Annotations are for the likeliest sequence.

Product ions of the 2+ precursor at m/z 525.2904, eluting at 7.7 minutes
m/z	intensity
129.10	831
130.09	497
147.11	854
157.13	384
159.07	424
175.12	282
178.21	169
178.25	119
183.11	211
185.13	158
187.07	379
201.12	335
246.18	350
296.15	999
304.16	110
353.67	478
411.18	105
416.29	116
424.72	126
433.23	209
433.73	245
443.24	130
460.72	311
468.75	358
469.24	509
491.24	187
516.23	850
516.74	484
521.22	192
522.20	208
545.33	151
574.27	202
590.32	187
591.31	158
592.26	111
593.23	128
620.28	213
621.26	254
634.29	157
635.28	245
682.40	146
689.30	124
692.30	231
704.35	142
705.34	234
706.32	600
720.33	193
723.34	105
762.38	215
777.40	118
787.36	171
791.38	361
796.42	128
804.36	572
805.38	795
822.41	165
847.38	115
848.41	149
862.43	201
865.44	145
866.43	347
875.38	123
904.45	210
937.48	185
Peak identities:
147.11: y1 +K
246.18: y2 +V
416.29: y4 +AV
545.33: y5 +E
682.40: y6 +H
796.42: y7 +N
865.44: y8 +S(-h2o)
433.23: y8++
468.75: y9++ +A
185.13: b2 +LA
634.29: b6
705.34: b7 +A
129.10: y1-H2O
130.09: y1-NH3
848.41: y8-NH3
424.72: y8-NH3++
787.36: b8-NH3
443.24: b9-H2O++
157.13: a2
Interpretation: LAS(-h2o)NHEAVVK, 90%
PTMs: dehydration on S3
Molecular formula: C46H76N14O14
Precursor error: -0.3 ppm
Share of listed intensity explained: 29%
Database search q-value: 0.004
Measured neutral mass: 1048.566 Da
Order not fixed by the main ion series: none

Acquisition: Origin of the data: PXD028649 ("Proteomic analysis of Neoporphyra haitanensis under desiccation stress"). The sample analysed here came from Pyropia haitanensis. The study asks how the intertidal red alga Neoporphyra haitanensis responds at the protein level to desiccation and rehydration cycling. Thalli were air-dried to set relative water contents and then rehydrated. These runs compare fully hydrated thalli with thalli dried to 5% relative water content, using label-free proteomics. Experimental condition: material: thalli; treatment: desiccation to 5% relative water content. The enzyme used for digestion was trypsin. The measurements used Orbitrap Fusion Lumos as the mass spectrometer and HCD for fragmentation.